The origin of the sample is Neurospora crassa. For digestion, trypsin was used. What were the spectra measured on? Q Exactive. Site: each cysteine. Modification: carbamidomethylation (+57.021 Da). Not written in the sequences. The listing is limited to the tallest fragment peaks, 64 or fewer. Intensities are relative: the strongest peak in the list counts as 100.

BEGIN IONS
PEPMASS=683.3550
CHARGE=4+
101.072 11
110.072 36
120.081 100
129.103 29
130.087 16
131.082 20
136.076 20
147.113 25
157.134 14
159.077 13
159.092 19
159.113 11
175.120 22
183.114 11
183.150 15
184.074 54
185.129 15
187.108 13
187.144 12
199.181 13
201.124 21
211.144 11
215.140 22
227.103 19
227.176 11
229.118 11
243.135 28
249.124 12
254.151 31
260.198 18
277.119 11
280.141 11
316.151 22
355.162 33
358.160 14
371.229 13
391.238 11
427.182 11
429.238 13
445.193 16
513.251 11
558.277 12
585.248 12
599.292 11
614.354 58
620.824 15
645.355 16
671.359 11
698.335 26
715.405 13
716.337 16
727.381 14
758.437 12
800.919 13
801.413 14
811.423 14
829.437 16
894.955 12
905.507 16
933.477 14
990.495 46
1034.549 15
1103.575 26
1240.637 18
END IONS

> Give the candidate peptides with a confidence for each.
GTLESDLILSTFAAAHLGSMTPEQLK
Match confidence: 99%
Not ruled out: none

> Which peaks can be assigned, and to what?
imm. F at 120.081 | y5 at 614.354 | y9 at 990.495 | imm. H at 110.072 | internal PEQ at 355.162 | b3-H2O at 254.151 | y1-H2O at 129.103 | internal LE at 243.135 | b7-H2O at 698.335 | y10 at 1103.575 | y1 at 147.113 | internal SDL at 316.151 | internal TL at 215.140 | internal LS at 201.124 | a2 at 131.082 | internal PE at 227.103 | y11 at 1240.637 | y2 at 260.198 | internal LESD at 445.193 | y1-NH3 at 130.087 | b8 at 829.437 | y11++ at 620.824 | y8 at 933.477 | y14++ at 727.381 | b8-H2O at 811.423 | y6 at 715.405 | b2 at 159.077 | y3-NH3 at 371.229 | y15++ at 800.919 | internal SDLI at 429.238 | internal LI-CO at 199.181 | internal TL-CO at 187.144 | b6-H2O at 585.248 | y17++ at 894.955 | internal TF at 249.124 | internal DL at 229.118 | internal LI at 227.176 | imm. Q at 101.072 | internal LS-H2O at 183.114 | internal AAH at 280.141

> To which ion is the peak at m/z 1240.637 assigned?
The identity of the m/z 1240.637 peak is y11: the last 11 residues (HLGSMTPEQLK), charge 1+.

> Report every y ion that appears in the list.
y1, y2, y5, y6, y8, y9, y10, y11, y14, y15 and y17.

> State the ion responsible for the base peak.
At m/z 120.081 the ion is imm. F, which denotes the immonium ion of phenylalanine.

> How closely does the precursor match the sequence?
Since the calculated m/z is 683.3559, the error works out to -1.3 ppm.